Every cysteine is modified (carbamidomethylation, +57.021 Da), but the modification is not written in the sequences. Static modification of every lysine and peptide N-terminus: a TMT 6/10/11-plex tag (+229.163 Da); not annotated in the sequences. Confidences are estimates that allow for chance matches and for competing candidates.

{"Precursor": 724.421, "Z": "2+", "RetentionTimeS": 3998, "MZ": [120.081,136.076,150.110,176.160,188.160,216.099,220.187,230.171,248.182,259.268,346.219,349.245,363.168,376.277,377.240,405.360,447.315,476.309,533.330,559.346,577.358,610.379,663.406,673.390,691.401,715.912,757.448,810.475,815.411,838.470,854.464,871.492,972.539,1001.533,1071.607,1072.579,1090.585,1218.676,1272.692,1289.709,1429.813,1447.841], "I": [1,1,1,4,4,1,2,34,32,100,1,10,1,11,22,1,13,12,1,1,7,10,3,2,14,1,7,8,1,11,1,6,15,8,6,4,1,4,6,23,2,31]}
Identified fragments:
376.277 → y1 +K
447.315 → y2 +A
610.379 → y3 +Y
757.448 → y4 +F
871.492 → y5 +N
972.539 → y6 +T
1071.607 → y7 +V
377.240 → b1 +F
476.309 → b2 +V
577.358 → b3 +T
691.401 → b4 +N
838.470 → b5 +F
1001.533 → b6 +Y
1072.579 → b7 +A
854.464 → y5-17
559.346 → b3-18
673.390 → b4-18
349.245 → a1
663.406 → a4
810.475 → a5
715.912 → parent-17^2
1447.841 → parent
363.168 → TNF internal
120.081 → imm F
136.076 → imm Y
230.171 → tag ion
Best match: FVTNFYAK
Conf.: 0.99
Mods: only the fixed ones; Theoretical neutral mass: 1446.8277 Da; Intensity explained: 57%; Cleavages seen: 7 of 7; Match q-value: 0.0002; Source protein: Nicotinate phosphoribosyltransferase (pncB, O32090); Position in protein: 407-414; Observed mass: 1446.827 Da; Order taken from the database: none

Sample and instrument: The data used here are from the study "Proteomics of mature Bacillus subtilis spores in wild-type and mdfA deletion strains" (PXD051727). The specimen is from Bacillus subtilis PY79. Experimental condition: strain: PY79; material: mature spores; extract: high pH reversed-phase peptide fraction; fraction: 8. For digestion, trypsin was used. Run on Orbitrap Fusion.